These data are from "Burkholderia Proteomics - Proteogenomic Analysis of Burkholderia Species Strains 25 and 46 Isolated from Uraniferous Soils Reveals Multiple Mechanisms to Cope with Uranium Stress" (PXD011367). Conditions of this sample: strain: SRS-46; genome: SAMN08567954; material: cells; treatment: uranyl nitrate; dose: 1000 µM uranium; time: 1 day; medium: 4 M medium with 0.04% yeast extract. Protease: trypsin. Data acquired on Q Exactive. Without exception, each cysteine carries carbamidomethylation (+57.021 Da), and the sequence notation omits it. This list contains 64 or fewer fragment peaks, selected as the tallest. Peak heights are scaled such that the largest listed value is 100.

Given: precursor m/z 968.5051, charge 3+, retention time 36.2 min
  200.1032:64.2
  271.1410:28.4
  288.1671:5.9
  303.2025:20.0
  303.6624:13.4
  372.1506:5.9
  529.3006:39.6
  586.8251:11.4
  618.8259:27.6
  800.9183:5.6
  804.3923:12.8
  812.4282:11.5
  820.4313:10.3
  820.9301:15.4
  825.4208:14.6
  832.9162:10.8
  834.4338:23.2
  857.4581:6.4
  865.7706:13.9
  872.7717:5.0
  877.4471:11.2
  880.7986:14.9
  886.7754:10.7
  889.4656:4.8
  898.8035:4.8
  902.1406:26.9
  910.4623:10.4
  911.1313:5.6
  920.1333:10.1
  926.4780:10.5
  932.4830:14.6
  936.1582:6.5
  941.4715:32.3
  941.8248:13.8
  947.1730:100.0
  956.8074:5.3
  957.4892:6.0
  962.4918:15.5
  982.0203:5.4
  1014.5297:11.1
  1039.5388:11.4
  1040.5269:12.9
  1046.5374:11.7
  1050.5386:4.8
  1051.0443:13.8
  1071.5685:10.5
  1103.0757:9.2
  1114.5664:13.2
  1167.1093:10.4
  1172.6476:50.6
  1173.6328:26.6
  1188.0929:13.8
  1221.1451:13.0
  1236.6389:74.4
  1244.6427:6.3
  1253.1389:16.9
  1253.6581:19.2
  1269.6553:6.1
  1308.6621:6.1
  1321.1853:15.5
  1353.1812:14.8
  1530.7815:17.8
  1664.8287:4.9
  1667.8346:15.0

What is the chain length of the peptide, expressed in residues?
27 residues.

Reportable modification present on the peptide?
Yes, namely oxidation on M22.

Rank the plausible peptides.
AQAQGDKLNLSLGFSHPVVHQM(+15.99)PEGVK
Estimated confidence: almost certain
Could also be: none

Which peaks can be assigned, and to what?
303.2025 (y3), 529.3006 (y5), 804.3923 (y7), 1040.5269 (y9), 1236.6389 (y11), 618.8259 (y11 2+), 1664.8287 (y15), 832.9162 (y15 2+), 889.4656 (y16 2+), 1046.5374 (y19 2+), 1103.0757 (y20 2+), 1167.1093 (y21 2+), 1253.1389 (y23 2+), 200.1032 (b2), 271.1410 (b3), 812.4282 (b8), 926.4780 (b9), 1039.5388 (b10), 1530.7815 (b15), 1667.8346 (b16), 834.4338 (b16 2+), 932.4830 (b18 2+), 982.0203 (b19 2+), 1050.5386 (b20 2+), 1114.5664 (b21 2+), 1188.0929 (b22 2+), 877.4471 (y8-CH4SO), 1172.6476 (y11-CH4SO), 586.8251 (y11-CH4SO 2+), 800.9183 (y15-CH4SO 2+), 857.4581 (y16-CH4SO 2+), 1014.5297 (y19-CH4SO 2+), 1221.1451 (y23-CH4SO 2+), 1244.6427 (y23-NH3 2+), 1308.6621 (y24-NH3 2+), 825.4208 (b16-H2O 2+), 962.4918 (parent-H2O 3+), 372.1506 (int AQGD)